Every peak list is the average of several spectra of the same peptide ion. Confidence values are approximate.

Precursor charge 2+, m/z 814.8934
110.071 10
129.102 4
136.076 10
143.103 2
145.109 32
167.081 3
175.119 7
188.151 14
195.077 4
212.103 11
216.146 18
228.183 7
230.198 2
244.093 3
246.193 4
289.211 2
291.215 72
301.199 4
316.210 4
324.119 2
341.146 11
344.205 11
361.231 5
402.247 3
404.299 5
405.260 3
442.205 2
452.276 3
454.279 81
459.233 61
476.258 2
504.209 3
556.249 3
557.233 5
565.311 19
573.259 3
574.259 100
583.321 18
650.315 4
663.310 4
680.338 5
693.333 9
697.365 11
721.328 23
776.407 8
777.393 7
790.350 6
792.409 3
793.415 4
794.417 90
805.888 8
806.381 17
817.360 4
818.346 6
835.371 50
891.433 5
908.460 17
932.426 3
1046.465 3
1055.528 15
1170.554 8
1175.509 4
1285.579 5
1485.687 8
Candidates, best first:
1. [iTRAQ4plex]-AQDDFNPNEYK[iTRAQ4plex]	0.99
Mods: an iTRAQ 4-plex tag on the N-terminus and an iTRAQ 4-plex tag on K11
Share of listed intensity explained: 88%
Cleavages seen: 10 of 10
Taxon: Plasmodium falciparum
Order taken from the database: none
Identified fragments:
110.071 10 unassigned
129.102 4 unassigned
136.076 10 Imm-Y
143.103 2 unassigned
145.109 32 intact tag
167.081 3 unassigned
175.119 7 unassigned
188.151 14 a(1)
195.077 4 unassigned
212.103 11 int NP
216.146 18 b(1)
228.183 7 unassigned
230.198 2 unassigned
244.093 3 int QD
246.193 4 unassigned
289.211 2 unassigned
291.215 72 y(1)
301.199 4 unassigned
316.210 4 a(2)
324.119 2 unassigned
341.146 11 int PNE
344.205 11 b(2)
361.231 5 unassigned
402.247 3 unassigned
404.299 5 unassigned
405.260 3 unassigned
442.205 2 b(3)-NH3
452.276 3 unassigned
454.279 81 y(2)
459.233 61 b(3)
476.258 2 unassigned
504.209 3 int PNEY
556.249 3 b(4)-H2O
557.233 5 b(4)-NH3
565.311 19 y(3)-H2O
573.259 3 unassigned
574.259 100 b(4)
583.321 18 y(3)
650.315 4 unassigned
663.310 4 unassigned
680.338 5 y(4)-NH3
693.333 9 a(5)
697.365 11 y(4)
721.328 23 b(5)
776.407 8 y(5)-H2O
777.393 7 y(5)-NH3
790.350 6 unassigned
792.409 3 unassigned
793.415 4 unassigned
794.417 90 y(5)
805.888 8 prec-H2O^2
806.381 17 prec-NH3^2
817.360 4 b(6)-H2O
818.346 6 b(6)-NH3
835.371 50 b(6)
891.433 5 y(6)-NH3
908.460 17 y(6)
932.426 3 b(7)
1046.465 3 b(8)
1055.528 15 y(7)
1170.554 8 y(8)
1175.509 4 b(9)
1285.579 5 y(9)
1485.687 8 unassigned

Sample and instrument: The origin of the sample is Plasmodium falciparum. The method of fragmentation was HCD.